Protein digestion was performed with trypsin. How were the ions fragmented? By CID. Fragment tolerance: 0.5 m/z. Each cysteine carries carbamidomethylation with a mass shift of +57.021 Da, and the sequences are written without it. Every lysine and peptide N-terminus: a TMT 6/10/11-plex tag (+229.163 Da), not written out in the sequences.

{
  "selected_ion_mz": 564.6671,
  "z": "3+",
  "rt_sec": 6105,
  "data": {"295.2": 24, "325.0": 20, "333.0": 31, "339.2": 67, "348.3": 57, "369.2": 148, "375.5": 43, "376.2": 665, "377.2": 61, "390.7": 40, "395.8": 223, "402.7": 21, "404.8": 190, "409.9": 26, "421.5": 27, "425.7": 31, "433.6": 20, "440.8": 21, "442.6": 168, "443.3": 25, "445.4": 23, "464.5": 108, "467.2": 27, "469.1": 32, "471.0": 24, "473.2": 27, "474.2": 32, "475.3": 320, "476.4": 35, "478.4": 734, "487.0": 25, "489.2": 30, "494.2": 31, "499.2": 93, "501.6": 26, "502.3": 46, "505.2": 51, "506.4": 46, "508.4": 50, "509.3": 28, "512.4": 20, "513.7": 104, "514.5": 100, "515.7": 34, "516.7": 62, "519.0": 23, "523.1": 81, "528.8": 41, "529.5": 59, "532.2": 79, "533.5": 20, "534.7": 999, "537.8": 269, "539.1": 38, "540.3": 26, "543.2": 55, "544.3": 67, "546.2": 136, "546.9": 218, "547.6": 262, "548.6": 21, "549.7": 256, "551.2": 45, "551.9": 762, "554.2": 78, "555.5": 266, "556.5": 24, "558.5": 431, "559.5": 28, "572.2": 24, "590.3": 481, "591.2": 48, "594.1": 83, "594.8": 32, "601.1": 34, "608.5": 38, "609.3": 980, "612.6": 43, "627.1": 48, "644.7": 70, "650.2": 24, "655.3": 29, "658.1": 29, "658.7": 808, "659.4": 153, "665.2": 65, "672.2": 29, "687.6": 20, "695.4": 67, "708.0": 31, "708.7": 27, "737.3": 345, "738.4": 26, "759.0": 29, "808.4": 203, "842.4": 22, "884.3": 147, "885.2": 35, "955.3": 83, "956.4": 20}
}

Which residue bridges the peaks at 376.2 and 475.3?
The gap equals 99.1 and corresponds to valine (V), which has a residue mass of 99.1.

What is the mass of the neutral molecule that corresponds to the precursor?
A neutral mass of 1690.979 Da follows from (m/z − 1.00728) × 3.

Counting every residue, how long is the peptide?
10 residues.

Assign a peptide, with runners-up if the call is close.
HNLTIFFDVK - near certain, 99%

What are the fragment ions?
369.2 (y4 2+) | 376.2 (y1) | 377.2 (y1 M+1) | 395.8 (b5-H2O 2+) | 404.8 (b5 2+) | 442.6 (y5 2+) | 475.3 (y2) | 476.4 (y2 M+1) | 478.4 (b6 2+) | 499.2 (y6 2+) | 549.7 (y7 2+) | 551.9 (b7 2+) | 558.5 (precursor-H2O 3+) | 590.3 (y3) | 591.2 (y3 M+1) | 609.3 (b8 2+) | 658.7 (b9 2+) | 695.4 (b4) | 737.3 (y4) | 738.4 (y4 M+1) | 808.4 (b5) | 955.3 (b6) | 956.4 (b6 M+1)